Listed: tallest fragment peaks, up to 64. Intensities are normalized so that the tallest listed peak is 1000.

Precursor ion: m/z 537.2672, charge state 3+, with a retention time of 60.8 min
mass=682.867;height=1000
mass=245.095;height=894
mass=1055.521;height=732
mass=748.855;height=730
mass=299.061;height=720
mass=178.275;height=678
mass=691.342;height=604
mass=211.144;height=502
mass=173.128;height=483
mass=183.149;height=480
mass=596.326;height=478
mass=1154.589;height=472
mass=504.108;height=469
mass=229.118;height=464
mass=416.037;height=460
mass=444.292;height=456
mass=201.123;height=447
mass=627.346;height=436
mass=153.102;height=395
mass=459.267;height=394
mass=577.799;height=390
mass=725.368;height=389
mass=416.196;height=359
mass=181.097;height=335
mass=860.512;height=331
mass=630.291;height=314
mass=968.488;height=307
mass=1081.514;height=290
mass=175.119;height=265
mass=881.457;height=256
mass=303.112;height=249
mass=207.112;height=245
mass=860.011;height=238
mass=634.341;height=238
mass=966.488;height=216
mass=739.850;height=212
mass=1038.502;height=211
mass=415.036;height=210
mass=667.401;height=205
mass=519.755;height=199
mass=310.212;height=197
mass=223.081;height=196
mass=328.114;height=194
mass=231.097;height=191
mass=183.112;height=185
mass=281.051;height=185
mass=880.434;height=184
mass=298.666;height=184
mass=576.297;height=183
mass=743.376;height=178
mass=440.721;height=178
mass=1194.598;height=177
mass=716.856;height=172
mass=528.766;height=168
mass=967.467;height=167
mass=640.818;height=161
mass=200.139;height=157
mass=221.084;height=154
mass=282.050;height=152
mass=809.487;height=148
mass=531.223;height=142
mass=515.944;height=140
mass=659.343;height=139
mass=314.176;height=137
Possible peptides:
1) IDTELASHIVDLHM(ox) (probable, 90%)
2) IDTELASHIVDLH(ox)M (outside chance, 5%)
Positional isomers that this scan does not fully resolve.
PTMs: oxidation on M14
Molecular formula: C69H112N18O24S
Calculated mass: 1608.7818 Da
Mass error: -1.2 ppm
Intensity explained: 28%
Cleavages seen: 12 of 13
Protein: DNA replication licensing factor MCM6 (MCM6, P53091)
Organism: Saccharomyces cerevisiae
Neutral mass: 1608.780 Da
Residues whose order the peaks leave open: H13-M14
Peak labels, assuming the first:
- 748.855: y13²⁺
- 691.342: y12²⁺
- 229.118: b2
- 201.123: a2
- 725.368: y6-H2O
- 416.196: y3
- 630.291: y5
- 303.112: y2
- 739.850: y13-H2O²⁺
- 1038.502: y9
- 519.755: y9²⁺
- 880.434: y7
- 576.297: y10²⁺
- 743.376: y6
- 440.721: y7²⁺
- 1194.598: b11
- 716.856: y13-CH4SO²⁺
- 967.467: y8
- 640.818: y11²⁺
- 531.223: y4
- 659.343: y12-CH4SO²⁺

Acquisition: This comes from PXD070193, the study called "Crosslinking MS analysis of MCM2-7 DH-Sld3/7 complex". Sample origin: Saccharomyces cerevisiae. Recorded for this sample: run type: fraction series; material: purified MCM2-7 double hexamer-Sld3/Sld7 protein complex; treatment: BS3 crosslinking; dose: 5 mM BS3; extract: tryptic peptides, size exclusion enriched crosslinked peptides; fraction: SEC fraction 9. The sample was digested using trypsin. Tandem mass spectra were obtained on Orbitrap Fusion Lumos.